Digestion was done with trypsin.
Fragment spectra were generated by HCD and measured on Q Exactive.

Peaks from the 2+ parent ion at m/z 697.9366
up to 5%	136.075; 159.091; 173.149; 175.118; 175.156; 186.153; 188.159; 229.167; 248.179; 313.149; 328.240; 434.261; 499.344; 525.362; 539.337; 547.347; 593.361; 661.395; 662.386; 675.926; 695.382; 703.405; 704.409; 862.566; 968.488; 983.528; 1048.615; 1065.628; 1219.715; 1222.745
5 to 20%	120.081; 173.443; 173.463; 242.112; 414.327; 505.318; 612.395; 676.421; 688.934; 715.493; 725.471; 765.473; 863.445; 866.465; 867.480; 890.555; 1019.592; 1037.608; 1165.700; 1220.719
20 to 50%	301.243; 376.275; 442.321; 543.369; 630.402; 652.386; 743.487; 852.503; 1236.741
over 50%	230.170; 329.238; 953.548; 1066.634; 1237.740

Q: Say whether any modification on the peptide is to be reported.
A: Affirmative: a TMT 6/10/11-plex tag on the N-terminus and a TMT 6/10/11-plex tag on K8.

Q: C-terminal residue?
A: K (lysine).

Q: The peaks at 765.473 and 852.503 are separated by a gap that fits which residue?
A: The gap comes to 87.030. The residue that fits is serine (S), residue mass 87.032.

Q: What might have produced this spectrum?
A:
1) (tmt)-VITSIFEK(tmt) - 99%

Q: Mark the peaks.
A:
F immonium 120.081
intact tag 230.170
a1 301.243
b1 329.238
y1 376.275
a2 414.327
b2 442.321
y2 505.318
b3-H2O 525.362
b3 543.369
b4-H2O 612.395
b4 630.402
y3 652.386
p-H2O^2 688.934
a5 715.493
b5-H2O 725.471
b5 743.487
y4 765.473
y5 852.503
b6 890.555
y6 953.548
b7 1019.592
y7-H2O 1048.615
y7 1066.634

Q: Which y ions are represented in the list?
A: y1, y2, y3, y4, y5, y6 and y7.

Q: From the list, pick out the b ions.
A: b1, b2, b3, b4, b5, b6 and b7.

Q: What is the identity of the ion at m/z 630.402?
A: m/z 630.402 is due to b4, that is, the first 4 residues (VITS), charge 1+.

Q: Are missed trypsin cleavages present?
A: No missed sites.